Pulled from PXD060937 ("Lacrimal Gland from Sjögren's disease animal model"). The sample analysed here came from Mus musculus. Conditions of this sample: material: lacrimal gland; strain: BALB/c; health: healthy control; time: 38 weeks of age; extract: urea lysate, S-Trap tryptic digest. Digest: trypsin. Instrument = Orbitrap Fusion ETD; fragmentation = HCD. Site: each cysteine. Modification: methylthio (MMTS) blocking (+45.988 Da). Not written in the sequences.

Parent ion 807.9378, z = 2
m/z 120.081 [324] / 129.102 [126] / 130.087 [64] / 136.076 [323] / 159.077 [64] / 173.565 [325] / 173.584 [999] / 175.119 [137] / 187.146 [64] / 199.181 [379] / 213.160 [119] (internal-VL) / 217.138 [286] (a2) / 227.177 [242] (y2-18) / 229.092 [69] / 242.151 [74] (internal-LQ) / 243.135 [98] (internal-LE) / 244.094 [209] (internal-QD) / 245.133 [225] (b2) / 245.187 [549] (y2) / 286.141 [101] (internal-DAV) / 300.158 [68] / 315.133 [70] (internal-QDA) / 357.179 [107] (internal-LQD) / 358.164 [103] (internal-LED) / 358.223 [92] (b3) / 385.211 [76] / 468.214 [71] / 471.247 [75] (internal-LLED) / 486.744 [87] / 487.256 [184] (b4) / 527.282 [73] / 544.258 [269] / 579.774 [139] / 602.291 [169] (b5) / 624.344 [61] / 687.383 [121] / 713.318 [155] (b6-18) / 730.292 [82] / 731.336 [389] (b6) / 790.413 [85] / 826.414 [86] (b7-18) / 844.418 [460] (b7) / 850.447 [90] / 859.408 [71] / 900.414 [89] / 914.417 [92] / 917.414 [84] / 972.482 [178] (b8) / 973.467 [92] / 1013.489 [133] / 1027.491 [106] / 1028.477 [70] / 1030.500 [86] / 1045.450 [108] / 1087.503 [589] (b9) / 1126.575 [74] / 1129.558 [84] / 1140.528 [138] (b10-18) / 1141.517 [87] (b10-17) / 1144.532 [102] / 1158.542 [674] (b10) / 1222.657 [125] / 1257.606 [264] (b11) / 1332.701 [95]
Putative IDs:
#1 MLLEDELQDAVLLL (very strong)
Modified residues: none
Elemental formula: C72H123N15O24S
Calculated monoisotopic mass: 1613.8586 Da
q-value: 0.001
Species: Mus musculus
Measured neutral mass: 1613.861 Da
Order not fixed by the main ion series: M1-L2